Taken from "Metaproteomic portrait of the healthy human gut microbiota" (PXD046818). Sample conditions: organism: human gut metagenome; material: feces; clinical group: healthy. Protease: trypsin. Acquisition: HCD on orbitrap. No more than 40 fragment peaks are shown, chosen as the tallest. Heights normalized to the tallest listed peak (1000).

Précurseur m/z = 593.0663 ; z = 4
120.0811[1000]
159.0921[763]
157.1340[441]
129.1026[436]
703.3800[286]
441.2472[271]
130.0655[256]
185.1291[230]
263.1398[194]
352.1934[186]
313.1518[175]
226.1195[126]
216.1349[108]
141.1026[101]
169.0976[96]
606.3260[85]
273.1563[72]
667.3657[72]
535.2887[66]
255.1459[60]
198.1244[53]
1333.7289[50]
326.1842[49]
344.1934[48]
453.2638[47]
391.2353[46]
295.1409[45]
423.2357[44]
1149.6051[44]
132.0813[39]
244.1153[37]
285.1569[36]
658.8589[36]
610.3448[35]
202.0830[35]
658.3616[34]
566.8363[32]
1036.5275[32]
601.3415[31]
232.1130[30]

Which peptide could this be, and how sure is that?
AILDKLHNLNSNWFPAGSKPF
Certainty: 99%

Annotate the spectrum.
120.0811 -> immonium F, 141.1026 -> int. PA-CO, 157.1340 -> a2, 159.0921 -> immonium W, 169.0976 -> int. PA, 185.1291 -> b2, 198.1244 -> int. SK-H2O, 202.0830 -> int. NS, 216.1349 -> int. SK, 226.1195 -> int. PAG, 255.1459 -> int. GSK-H2O, 263.1398 -> y2, 273.1563 -> int. GSK, 313.1518 -> int. PAGS, 344.1934 -> int. AGSK, 352.1934 -> y7++, 391.2353 -> y3, 441.2472 -> int. PAGSK, 453.2638 -> b8++, 535.2887 -> y5, 601.3415 -> b11-H2O++, 606.3260 -> y6, 610.3448 -> b11++, 658.3616 -> b12-H2O++, 658.8589 -> b12-NH3++, 667.3657 -> b12++, 703.3800 -> y7, 1036.5275 -> y9, 1149.6051 -> y20++, 1333.7289 -> b12

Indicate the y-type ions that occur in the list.
y2, y3, y5, y6, y7, y9 and y20.